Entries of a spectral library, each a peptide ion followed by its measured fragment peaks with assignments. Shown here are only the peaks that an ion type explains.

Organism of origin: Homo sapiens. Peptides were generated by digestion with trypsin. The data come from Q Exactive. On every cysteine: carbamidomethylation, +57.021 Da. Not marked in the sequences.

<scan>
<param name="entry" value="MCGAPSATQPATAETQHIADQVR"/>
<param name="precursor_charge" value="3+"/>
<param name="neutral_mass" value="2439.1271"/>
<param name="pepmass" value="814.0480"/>
<mz>173.0921 175.1187 185.0916 201.0870 218.0591 230.1140 238.1189 256.1292 264.0837 289.0959 292.0775 349.0996 357.1773 392.1415 402.2454 420.1363 485.2350 517.2734 588.3104 684.8459 701.3936 759.8820 768.8903 823.9152 824.4168 832.9146 838.4516 883.4342 910.4540 918.9605 919.4565 953.9627 962.4680 966.5012 1002.0031 1011.0063 1067.5573 1196.6022 1267.6318 1368.6971 1439.7201 1518.7593 1519.7338 1536.7783 1647.8040</mz>
<intensity>6.6 14.5 8.1 5.0 9.2 8.6 8.1 10.3 6.6 32.0 28.9 83.1 11.7 24.6 21.8 27.8 24.6 6.6 21.2 5.7 11.6 7.0 63.8 10.1 15.7 6.4 19.6 7.1 3.3 5.4 7.4 8.1 7.9 5.6 11.0 62.2 18.1 15.1 17.2 15.2 9.7 5.4 6.3 100.0 5.4</intensity>
<assignment>"AT internal" "y1" "PS internal" "AE internal" "CG internal" "TQ internal" "APS-H2O internal" "APS internal" "a2" "CGA internal" "b2" "b3" "PSAT internal" "a4" "y3" "b4" "PSATQ internal" "y4" "y5" "y12++" "y6" "y14-H2O++" "y14++" "y15-H2O++" "y15-NH3++" "y15++" "y7" "y16++" "y17-NH3++" "y17++" "y17++ 13C" "y18-NH3++" "y18++" "y8" "y19-H2O++" "y19++" "y9" "y10" "y11" "y12" "y13" "y14-H2O" "y14-NH3" "y14" "y15-NH3"</assignment>
</scan>
Est. probability: 0.99

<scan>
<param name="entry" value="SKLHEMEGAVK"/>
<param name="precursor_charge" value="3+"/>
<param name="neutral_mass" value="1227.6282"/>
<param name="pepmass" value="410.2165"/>
<mz>86.0970 102.0555 104.0533 110.0715 129.1024 130.0865 147.1127 159.1128 216.1341 228.1350 233.6440 246.1814 258.1087 298.1635 374.2395 380.1949 438.2855 450.7161 456.7129 466.2782 492.2358 503.2809 507.2602 571.3022 595.3188 634.3237 745.3563 763.3645 912.4318 983.4579</mz>
<intensity>80.4 18.1 8.7 21.8 100.0 32.8 37.1 3.5 3.0 5.8 2.4 10.8 2.7 5.7 13.7 6.7 2.2 18.4 2.7 8.1 5.9 11.5 8.4 2.8 3.0 27.5 2.6 13.2 3.2 7.9</intensity>
<assignment>"imm L/I" "imm E" "imm M" "imm H" "y1-H2O" "y1-NH3" "y1" "y3++" "b2" "GAV internal" "b4++" "y2" "EGA internal" "b5++" "y4" "LHE internal" "a4" "y8++" "b8++" "b4" "b9++" "y5" "y9++" "y10++" "b5" "y6" "y7-H2O" "y7" "b8" "b9"</assignment>
</scan>
Est. probability: 0.99

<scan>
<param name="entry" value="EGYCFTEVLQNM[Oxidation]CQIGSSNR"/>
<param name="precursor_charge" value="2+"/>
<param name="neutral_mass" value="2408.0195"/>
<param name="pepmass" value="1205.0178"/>
<mz>175.1188 289.1624 308.1060 332.1249 350.1346 376.1936 381.1225 463.2261 492.1541 510.1681 520.2482 633.3318 639.2225 657.2361 740.2672 758.2852 761.3899 869.3080 887.3161 904.3973 921.4211 968.3748 1004.4556 1068.4495 1081.4720 1099.4871 1118.5022 1165.4764 1182.4979 1246.5598 1292.5515 1310.5590 1359.6422 1423.6409 1458.7189 1522.7153 1587.7635 1651.7520 1688.7920 1752.8062 1899.8669</mz>
<intensity>17.4 8.5 7.0 6.5 9.7 21.0 7.0 19.1 16.2 9.0 100.0 37.3 7.6 8.2 20.0 6.6 15.6 17.4 11.2 6.9 35.0 14.5 16.5 18.5 6.5 8.1 35.0 7.1 52.3 45.5 7.0 64.8 64.6 75.6 29.4 38.7 19.1 22.5 23.6 25.6 12.5</intensity>
<assignment>"y1" "y2" "CF internal" "b3-H2O" "b3" "y3" "GYC internal" "y4" "b4-H2O" "b4" "y5" "y6" "b5-H2O" "b5" "b6-H2O" "b6" "y7" "b7-H2O" "b7" "y8-NH3" "y8" "b8-H2O" "y9-CH4SO" "y9" "b9-H2O" "b9" "y10-CH4SO" "y10-NH3" "y10" "y11-CH4SO" "y11-H2O" "y11" "y12-CH4SO" "y12" "y13-CH4SO" "y13" "y14-CH4SO" "y14" "y15-CH4SO" "y15" "y16"</assignment>
</scan>
Est. probability: 0.99

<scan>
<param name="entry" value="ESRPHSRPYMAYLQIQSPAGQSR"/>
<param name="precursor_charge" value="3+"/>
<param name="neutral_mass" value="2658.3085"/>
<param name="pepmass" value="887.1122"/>
<mz>226.1196 242.1521 373.1837 425.7192 547.2666 598.2977 607.2870 615.3240 621.3044 648.2988 656.8231 702.3546 729.8377 738.3571 786.3837 794.8973 813.3975 830.4102 844.1007 850.4139 858.9275 881.1132 906.9464 915.4658 943.4951 979.4911 979.9903 1014.0137 1023.0219 1071.5493 1135.5643 1144.0831 1184.6281 1199.5887 1347.7015 1571.7448 1809.9062</mz>
<intensity>5.0 13.2 33.8 21.3 5.1 14.3 3.8 28.3 4.1 22.1 6.1 41.0 23.6 4.9 19.2 15.6 11.8 45.5 100.0 19.7 22.8 96.0 5.2 17.0 31.9 11.8 24.6 14.7 5.6 29.7 13.4 81.4 11.9 6.2 6.2 5.3 15.6</intensity>
<assignment>"PAG internal" "LQ internal" "b3" "b7++" "b9-NH3++" "y6-NH3" "b5" "y6" "b10++" "b11-NH3++" "b11++" "y7" "b12-NH3++" "b12++" "b13-NH3++" "b13++" "y8-NH3" "y8" "y22+++" "b7" "b14++" "p-H2O+++" "b15-NH3++" "b15++" "y9" "b16++" "b16++ 13C" "b17-H2O++" "b17++" "y10" "b20++" "y20++" "y11" "b21++" "y12" "b13-NH3" "y16"</assignment>
</scan>
Est. probability: 0.99

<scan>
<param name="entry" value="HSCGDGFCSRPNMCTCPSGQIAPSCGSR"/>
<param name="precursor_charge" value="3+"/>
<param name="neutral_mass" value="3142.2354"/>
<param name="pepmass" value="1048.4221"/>
<mz>225.0983 319.1729 367.1198 370.1720 385.1315 539.1718 557.1764 582.7206 608.7899 646.2649 663.2889 688.7923 734.3259 761.2742 833.8065 847.4119 884.3339 955.3257 964.3417 975.4675 990.3981 1032.4745 1042.4161 1068.4742 1111.9852 1119.5250 1140.4294 1148.9283 1164.4358 1191.9880 1196.9644 1199.5339 1205.4786 1216.5769 1231.9771 1232.4899 1240.9823 1265.5260 1285.5399 1294.0356 1351.5514 1371.5454 1376.6123 1380.0613 1404.5535 1451.0676 1460.0779 1477.6366 1494.5901 1503.5924 1637.6515 1979.8027</mz>
<intensity>91.2 3.1 5.7 3.3 8.6 9.7 35.8 6.2 14.9 15.4 62.8 7.5 45.4 6.1 9.2 23.4 6.4 10.2 25.7 12.1 6.5 23.7 100.0 5.8 10.5 14.1 8.1 18.5 8.8 16.9 3.3 3.3 15.0 77.0 3.3 5.8 19.1 7.7 7.3 88.2 12.6 3.1 18.8 43.4 7.9 6.8 86.5 11.1 16.3 93.8 7.2 12.3</intensity>
<assignment>"b2" "y3" "b3-H2O" "PSGQ internal" "b3" "b5-H2O" "b5" "b10++" "y12++" "y6-NH3" "y6" "y13++" "y7" "b7" "b14++" "y8" "b15++" "b16-H2O++" "b16++" "y9" "y18++" "y10" "p-H2O+++" "y19++" "y20++" "y11" "b20-NH3++" "b20++" "b10" "y21++" "b21-NH3++" "y12-NH3" "b21++" "y12" "b22-H2O++" "b22-NH3++" "b22++" "y22++" "y23-NH3++" "y23++" "y24++" "y25-NH3++" "y13" "y25++" "b25-NH3++" "y26-H2O++" "y26++" "y14" "y27-H2O++" "y27++" "y15" "y18"</assignment>
</scan>
Est. probability: 0.99